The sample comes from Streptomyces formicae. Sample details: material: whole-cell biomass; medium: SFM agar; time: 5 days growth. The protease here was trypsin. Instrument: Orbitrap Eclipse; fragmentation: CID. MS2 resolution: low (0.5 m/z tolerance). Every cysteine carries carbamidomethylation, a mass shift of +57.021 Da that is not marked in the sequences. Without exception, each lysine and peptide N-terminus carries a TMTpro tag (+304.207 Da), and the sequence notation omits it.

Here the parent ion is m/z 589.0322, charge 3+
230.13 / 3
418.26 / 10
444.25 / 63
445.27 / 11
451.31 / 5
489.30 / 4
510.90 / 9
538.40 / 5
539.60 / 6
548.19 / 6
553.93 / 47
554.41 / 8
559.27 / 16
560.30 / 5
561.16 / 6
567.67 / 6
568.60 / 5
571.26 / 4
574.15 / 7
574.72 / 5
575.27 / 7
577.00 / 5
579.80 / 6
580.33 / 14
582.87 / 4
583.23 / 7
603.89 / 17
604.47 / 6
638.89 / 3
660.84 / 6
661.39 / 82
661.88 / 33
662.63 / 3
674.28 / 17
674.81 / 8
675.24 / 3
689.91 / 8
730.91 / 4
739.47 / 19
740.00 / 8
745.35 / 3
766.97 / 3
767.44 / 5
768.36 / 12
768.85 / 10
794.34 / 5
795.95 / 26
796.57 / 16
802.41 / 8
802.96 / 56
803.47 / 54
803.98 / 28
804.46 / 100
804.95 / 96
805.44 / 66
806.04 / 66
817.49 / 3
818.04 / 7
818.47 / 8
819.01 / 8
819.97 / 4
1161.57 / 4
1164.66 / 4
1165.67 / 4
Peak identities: b_1 = 418.26 | y_4 = 444.25 | y_4 iso1 = 445.27 | b_2 = 489.30 | b_4++ = 510.90 | b_5++ = 539.60 | y_5 = 559.27 | y_8-H2O++ = 580.33 | b_6++ = 603.89 | y_9++ = 638.89 | b_7++ = 661.39 | y_10++ = 674.28 | b_8++ = 689.91 | b_9++ = 739.47 | y_7 = 745.35 | b_10++ = 795.95
Possible identities:
#1 IAVKGEDGVLR, probability 0.99
Modifications: only the fixed ones
Elemental formula: C66[13C]14H139N17[15N]4O22
Calculated monoisotopic mass: 1764.0755 Da
Precursor error: -0.4 ppm
Intensity explained: 28%
Protein's organism: Streptomyces formicae
Neutral mass: 1764.075 Da